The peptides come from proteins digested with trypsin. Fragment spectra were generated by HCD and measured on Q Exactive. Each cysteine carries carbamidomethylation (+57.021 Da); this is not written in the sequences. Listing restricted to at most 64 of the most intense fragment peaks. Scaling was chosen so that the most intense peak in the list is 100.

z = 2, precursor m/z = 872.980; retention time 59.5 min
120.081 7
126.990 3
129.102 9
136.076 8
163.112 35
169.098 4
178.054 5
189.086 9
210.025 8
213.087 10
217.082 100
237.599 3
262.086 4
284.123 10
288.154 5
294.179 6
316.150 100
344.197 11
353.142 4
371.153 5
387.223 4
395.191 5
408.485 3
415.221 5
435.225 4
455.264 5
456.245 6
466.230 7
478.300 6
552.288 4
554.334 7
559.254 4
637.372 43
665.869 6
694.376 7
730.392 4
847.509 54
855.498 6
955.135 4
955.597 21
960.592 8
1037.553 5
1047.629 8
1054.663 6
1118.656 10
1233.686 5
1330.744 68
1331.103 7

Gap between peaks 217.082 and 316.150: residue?
A residue mass of 99.068, that of valine (V), matches the observed gap of 99.068.

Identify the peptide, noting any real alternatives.
SEVVPDASLPLPFVFK (high, 99%)

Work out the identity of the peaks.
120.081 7 F immonium
126.990 3 none
129.102 9 y1-H2O
136.076 8 none
163.112 35 none
169.098 4 none
178.054 5 none
189.086 9 a2
210.025 8 none
213.087 10 int(PD)
217.082 100 b2
237.599 3 none
262.086 4 none
284.123 10 int(PDA)
288.154 5 a3
294.179 6 y2
316.150 100 b3
344.197 11 int(PFV)
353.142 4 none
371.153 5 int(PDAS)
387.223 4 a4
395.191 5 none
408.485 3 none
415.221 5 b4
435.225 4 none
455.264 5 int(PLPF)
456.245 6 none
466.230 7 none
478.300 6 none
552.288 4 none
554.334 7 int(PLPFV)
559.254 4 none
637.372 43 y5
665.869 6 y12²⁺
694.376 7 none
730.392 4 none
847.509 54 y7
855.498 6 none
955.135 4 none
955.597 21 none
960.592 8 y8
1037.553 5 none
1047.629 8 y9
1054.663 6 none
1118.656 10 y10
1233.686 5 y11
1330.744 68 y12
1331.103 7 none

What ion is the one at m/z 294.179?
The peak at m/z 294.179 comes from y2, that is, the last 2 residues (FK), charge 1+.

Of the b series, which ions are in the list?
b2, b3 and b4.